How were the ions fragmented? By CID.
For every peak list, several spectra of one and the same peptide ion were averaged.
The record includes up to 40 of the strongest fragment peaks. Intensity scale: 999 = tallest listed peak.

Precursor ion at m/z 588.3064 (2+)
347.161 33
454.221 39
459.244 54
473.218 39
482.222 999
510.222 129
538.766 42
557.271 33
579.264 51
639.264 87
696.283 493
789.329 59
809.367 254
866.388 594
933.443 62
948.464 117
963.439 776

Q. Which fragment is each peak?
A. y3 = 347.161, y4 = 510.222, y5 = 639.264, y6 = 696.283, y7 = 809.367, y8 = 866.388, y9 = 963.439, y9^2+ = 482.222, y10^2+ = 538.766, y9-H2O^2+ = 473.218, int(PGLGE) = 454.221

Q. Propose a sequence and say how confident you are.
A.
  VIPGLGEYGDR [99%]

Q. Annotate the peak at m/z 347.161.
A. What appears at m/z 347.161 is y3, namely the last 3 residues (GDR), charge 1+.